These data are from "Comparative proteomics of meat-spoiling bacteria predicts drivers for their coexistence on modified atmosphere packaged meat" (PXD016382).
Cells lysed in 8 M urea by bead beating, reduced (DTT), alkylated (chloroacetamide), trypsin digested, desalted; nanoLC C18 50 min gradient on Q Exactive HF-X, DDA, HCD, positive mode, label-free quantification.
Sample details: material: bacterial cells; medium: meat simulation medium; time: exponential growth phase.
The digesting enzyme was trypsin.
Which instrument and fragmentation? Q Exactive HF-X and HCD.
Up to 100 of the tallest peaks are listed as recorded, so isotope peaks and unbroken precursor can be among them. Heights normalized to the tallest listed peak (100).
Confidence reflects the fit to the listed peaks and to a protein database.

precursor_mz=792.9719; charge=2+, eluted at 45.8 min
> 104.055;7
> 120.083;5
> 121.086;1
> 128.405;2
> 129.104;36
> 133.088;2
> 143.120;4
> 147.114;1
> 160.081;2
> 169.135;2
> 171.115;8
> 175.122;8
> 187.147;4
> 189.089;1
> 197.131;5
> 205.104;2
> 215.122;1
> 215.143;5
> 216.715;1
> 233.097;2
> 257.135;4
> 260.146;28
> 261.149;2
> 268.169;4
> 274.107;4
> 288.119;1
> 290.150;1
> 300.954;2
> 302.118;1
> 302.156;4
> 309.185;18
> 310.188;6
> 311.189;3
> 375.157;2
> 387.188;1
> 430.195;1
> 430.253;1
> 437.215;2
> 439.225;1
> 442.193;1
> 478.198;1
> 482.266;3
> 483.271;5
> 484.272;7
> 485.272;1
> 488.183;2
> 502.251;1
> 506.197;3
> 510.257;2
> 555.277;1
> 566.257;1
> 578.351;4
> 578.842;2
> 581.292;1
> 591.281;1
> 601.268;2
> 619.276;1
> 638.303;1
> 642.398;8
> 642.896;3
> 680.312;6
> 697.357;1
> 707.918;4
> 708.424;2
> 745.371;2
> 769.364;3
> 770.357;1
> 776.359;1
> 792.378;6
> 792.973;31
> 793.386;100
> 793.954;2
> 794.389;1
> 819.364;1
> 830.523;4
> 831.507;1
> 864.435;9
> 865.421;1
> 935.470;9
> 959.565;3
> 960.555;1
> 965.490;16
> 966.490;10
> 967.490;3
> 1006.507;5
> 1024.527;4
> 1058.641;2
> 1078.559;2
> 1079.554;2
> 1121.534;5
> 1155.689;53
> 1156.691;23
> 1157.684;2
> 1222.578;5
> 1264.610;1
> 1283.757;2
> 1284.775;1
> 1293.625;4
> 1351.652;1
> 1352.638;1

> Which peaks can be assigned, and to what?
175.122 [y1 +R] | 830.523 [y8] | 959.565 [y9 +E] | 1058.641 [y10 +V] | 1155.689 [y11 +P] | 578.351 [y11++] | 642.398 [y12++ +K] | 707.918 [y13++ +M] | 171.115 [b2 +AV] | 302.156 [b3 +M] | 430.253 [b4 +K] | 143.120 [a2] | 792.973 [parent++] | 104.055 [imm M] | 642.896 [y12++ iso1] | 708.424 [y13++ iso1] | 1156.691 [y11 iso1] | 1157.684 [y11 iso2]

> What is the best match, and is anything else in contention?
1) AVMKPVEGTILTVAR (confidence 99%)

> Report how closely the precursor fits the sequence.
The calculated m/z is 792.9607, so the error is +14.1 ppm.